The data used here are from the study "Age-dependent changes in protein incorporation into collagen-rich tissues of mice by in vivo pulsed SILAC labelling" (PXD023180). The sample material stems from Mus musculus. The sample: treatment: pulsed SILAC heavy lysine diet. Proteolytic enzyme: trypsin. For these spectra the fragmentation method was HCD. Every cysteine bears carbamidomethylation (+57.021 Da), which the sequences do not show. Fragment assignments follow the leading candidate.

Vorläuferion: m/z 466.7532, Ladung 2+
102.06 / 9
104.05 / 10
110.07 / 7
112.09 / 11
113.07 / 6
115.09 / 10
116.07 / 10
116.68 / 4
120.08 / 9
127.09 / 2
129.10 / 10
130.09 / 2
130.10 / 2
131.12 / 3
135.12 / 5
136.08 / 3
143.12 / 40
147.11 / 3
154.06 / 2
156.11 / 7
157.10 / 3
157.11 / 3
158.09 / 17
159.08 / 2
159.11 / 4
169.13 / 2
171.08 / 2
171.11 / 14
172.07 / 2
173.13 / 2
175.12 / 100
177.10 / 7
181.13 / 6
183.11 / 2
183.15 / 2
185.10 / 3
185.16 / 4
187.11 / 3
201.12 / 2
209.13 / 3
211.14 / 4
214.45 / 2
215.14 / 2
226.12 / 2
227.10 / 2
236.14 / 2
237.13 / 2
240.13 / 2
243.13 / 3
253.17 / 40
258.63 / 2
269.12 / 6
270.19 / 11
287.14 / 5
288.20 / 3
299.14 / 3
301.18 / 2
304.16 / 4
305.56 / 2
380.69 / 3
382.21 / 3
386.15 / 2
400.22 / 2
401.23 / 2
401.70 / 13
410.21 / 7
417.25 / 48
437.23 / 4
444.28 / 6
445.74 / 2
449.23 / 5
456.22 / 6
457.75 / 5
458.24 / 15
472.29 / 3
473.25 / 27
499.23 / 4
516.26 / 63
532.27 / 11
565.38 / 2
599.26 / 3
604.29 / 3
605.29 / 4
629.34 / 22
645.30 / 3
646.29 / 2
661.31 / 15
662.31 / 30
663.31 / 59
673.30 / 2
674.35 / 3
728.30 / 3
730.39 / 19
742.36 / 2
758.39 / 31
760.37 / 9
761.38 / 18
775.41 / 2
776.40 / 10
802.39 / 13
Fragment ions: 175.12 -> y1, 304.16 -> y2, 417.25 -> y3, 532.27 -> y4, 663.31 -> y5, 410.21 -> y6(2+), 270.19 -> b2, 401.23 -> b3, 516.26 -> b4, 258.63 -> b4(2+), 629.34 -> b5, 758.39 -> b6, 157.11 -> y1-H2O, 158.09 -> y1-NH3, 287.14 -> y2-NH3, 400.22 -> y3-NH3, 645.30 -> y5-H2O, 646.29 -> y5-NH3, 802.39 -> y6-NH3, 401.70 -> y6-NH3(2+), 253.17 -> b2-NH3, 499.23 -> b4-NH3, 730.39 -> a6, 457.75 -> parent-H2O(2+), 458.24 -> parent-NH3(2+), 215.14 -> LE-CO internal, 243.13 -> LE internal, 102.06 -> immonium E, 104.05 -> immonium M, 112.09 -> immonium R-NH3
Plausible peptides:
- LRMDLER (about even, 50%)
- IRMDLER (about even, 50%)
Neutral mass: 931.492 Da